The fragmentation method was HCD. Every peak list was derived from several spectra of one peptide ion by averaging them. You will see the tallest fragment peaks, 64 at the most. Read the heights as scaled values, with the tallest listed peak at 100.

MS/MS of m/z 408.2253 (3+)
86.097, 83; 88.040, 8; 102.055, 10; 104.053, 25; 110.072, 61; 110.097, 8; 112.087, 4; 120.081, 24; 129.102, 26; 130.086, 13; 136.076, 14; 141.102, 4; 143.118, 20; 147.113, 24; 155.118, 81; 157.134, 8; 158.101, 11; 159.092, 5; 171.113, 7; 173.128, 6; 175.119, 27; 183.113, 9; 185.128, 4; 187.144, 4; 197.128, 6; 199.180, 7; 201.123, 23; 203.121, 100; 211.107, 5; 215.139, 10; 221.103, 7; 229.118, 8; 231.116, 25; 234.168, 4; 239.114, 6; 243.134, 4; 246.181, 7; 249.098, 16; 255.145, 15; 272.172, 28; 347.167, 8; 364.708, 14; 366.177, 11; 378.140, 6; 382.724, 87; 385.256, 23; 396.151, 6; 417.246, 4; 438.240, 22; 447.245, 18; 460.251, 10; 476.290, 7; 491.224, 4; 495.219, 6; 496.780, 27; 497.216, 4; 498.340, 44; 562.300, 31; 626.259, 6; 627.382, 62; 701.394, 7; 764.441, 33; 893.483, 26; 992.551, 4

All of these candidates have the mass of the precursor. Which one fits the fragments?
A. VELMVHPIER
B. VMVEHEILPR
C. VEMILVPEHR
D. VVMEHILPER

Choice B (VMVEHEILPR).

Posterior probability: 0.99
Interpreted peaks: 175.119 -> y1 | 272.172 -> y2 | 385.256 -> y3 | 498.340 -> y4 | 627.382 -> y5 | 764.441 -> y6 | 382.724 -> y6^2 | 893.483 -> y7 | 447.245 -> y7^2 | 992.551 -> y8 | 496.780 -> y8^2 | 562.300 -> y9^2 | 231.116 -> b2 | 255.145 -> y2-NH3 | 438.240 -> y7-H2O^2 | 203.121 -> a2 | 201.123 -> int VE-CO | 211.107 -> int VE-H2O | 215.139 -> int EI-CO | 229.118 -> int VE | 243.134 -> int EI | 366.177 -> int VEH | 378.140 -> int EHE-H2O | 396.151 -> int EHE | 495.219 -> int VEHE | 497.216 -> int MVEH | 86.097 -> immonium L/I | 102.055 -> immonium E | 104.053 -> immonium M | 110.072 -> immonium H | 112.087 -> immonium R-NH3